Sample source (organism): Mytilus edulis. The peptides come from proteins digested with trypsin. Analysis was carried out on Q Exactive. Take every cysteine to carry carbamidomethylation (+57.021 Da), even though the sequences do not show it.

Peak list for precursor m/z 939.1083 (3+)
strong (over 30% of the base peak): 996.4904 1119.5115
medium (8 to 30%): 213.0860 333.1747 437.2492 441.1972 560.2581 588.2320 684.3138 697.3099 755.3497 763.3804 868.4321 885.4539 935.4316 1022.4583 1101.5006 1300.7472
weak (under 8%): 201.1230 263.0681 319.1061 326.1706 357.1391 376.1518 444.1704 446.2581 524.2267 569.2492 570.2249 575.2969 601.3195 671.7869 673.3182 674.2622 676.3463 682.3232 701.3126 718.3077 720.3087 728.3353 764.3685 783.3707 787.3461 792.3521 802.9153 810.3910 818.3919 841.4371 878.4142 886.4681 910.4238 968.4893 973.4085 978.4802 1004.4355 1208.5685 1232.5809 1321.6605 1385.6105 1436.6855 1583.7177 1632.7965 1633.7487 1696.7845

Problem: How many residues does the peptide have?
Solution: It has 26 residues.

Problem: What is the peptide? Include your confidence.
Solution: {"SVIHSCALQPDLDM[Oxidation]LPSGDSTEIGEK": "very strong, 99%"}

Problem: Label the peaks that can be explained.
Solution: y(3) 333.1747, y(4) 446.2581, y(5) 575.2969, y(6) 676.3463, y(7) 763.3804, y(8) 878.4142, y(9) 935.4316, y(10) 1022.4583, y(11) 1119.5115, y(11)(2+) 560.2581, y(12) 1232.5809, y(17)(2+) 910.4238, b(4) 437.2492, b(6) 684.3138, b(7) 755.3497, b(8) 868.4321, b(9) 996.4904, b(11) 1208.5685, b(12) 1321.6605, b(13) 1436.6855, b(14) 1583.7177, b(14)(2+) 792.3521, b(15) 1696.7845, y(10)-H2O 1004.4355, y(11)-H2O 1101.5006, b(9)-H2O 978.4802, b(14)-H2O(2+) 783.3707, b(15)-CH4SO 1632.7965, a(9) 968.4893, internal PD 213.0860, internal DM[Oxidation] 263.0681, internal SCA 319.1061, internal PDL 326.1706, internal PSGD 357.1391, internal LDM[Oxidation] 376.1518, internal PDLD 441.1972, internal PSGDS 444.1704, internal PDLDM[Oxidation] 588.2320, internal PDLDM[Oxidation]L 701.3126